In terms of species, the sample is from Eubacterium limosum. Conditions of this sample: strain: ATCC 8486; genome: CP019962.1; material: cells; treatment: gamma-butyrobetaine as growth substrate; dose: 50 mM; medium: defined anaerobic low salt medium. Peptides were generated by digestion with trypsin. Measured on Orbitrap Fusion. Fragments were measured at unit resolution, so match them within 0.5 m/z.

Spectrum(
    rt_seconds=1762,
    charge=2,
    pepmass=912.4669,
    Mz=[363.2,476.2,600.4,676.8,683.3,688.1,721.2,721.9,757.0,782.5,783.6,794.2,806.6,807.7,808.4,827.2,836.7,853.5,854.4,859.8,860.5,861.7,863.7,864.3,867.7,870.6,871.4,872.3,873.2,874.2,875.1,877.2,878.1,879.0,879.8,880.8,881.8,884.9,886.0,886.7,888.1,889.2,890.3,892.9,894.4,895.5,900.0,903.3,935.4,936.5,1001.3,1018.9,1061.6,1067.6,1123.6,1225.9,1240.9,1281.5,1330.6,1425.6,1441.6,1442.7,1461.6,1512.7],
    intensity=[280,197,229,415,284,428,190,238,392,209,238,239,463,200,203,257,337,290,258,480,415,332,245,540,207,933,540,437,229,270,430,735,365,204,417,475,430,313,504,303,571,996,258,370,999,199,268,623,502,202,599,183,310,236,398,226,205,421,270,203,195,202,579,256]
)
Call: VIVAC[Carbamidomethyl]GTGMATSSIISEK (prob. 0.99)
Elemental formula: C76H134N20O27S2; Calculated mass: 1822.9169 Da; Mass error: +1.3 ppm; Explained intensity: 32%; Cleavages seen: 10 of 17; Taxon: Eubacterium limosum; Neutral mass: 1822.919 Da
Fragment matches: 363.2 is y3, 476.2 is y4, 600.4 is b6, 683.3 is b7-H2O, 721.2 is y14(2+), 757.0 is y15(2+), 806.6 is y16(2+), 864.3 is y8, 889.2 is b9, 890.3 is b9 iso1, 903.3 is p-H2O(2+), 935.4 is y9, 936.5 is y9 iso1, 1123.6 is y11, 1281.5 is y13, 1330.6 is b14-H2O, 1441.6 is y14, 1442.7 is y14 iso1, 1461.6 is b15, 1512.7 is y15